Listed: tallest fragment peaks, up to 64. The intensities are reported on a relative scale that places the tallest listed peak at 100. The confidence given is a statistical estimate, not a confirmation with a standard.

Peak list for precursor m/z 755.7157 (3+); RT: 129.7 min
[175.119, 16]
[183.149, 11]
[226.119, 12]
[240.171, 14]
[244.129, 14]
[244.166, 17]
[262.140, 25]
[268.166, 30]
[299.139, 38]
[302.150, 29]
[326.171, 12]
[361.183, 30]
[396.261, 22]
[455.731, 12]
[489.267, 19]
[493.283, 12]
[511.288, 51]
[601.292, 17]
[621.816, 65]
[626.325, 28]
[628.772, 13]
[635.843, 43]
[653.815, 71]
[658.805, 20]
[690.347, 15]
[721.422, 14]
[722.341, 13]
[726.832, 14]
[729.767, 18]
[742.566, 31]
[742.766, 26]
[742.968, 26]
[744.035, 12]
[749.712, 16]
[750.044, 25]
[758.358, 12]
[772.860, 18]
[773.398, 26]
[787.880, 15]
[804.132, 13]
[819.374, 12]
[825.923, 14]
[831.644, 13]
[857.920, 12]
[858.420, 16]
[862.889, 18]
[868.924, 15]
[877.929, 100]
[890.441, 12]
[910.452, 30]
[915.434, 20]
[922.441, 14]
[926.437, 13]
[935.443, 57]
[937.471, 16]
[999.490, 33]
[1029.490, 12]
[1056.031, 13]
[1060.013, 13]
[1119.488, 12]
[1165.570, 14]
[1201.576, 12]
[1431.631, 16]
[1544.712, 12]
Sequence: GPLKDPIIDDYQHFHNLDK
Conf.: 0.99
Chemical formula: C103H153N27O31; Monoisotopic mass: 2264.1226 Da; Matched intensity: 48%; Backbone bonds with an ion: 14 of 18; Taxon: Drosophila melanogaster; Stretches of unproven order: G1-P2, P6-I7, Y11-Q12, N16-L17
Marked peaks: 240.171: a3; 244.129: y2-H2O; 262.140: y2; 268.166: b3; 326.171: internal DPI; 396.261: b4; 455.731: y7 2+; 489.267: y4; 511.288: b5; 601.292: y9 2+; 626.325: y5; 658.805: y10 2+; 721.422: b7; 749.712: precursor-H2O 3+; 750.044: precursor-NH3 3+; 772.860: y12 2+; 773.398: y6; 868.924: y14-H2O 2+; 877.929: y14 2+; 910.452: y7; 926.437: y15-H2O 2+; 935.443: y15 2+; 999.490: y16 2+; 1056.031: y17 2+; 1060.013: b18 2+; 1201.576: y9; 1431.631: y11; 1544.712: y12

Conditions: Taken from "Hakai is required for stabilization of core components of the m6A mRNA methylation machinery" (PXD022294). Sampled organism(s): Drosophila melanogaster. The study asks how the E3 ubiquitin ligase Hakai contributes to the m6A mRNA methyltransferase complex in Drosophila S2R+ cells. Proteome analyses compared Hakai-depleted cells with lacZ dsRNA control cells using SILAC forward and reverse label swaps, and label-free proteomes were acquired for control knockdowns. Sample details: strain: S2R+; material: cells; genotype: control knockdown (lacZ dsRNA). Digest: trypsin. Run on Q Exactive Plus, fragmented with HCD.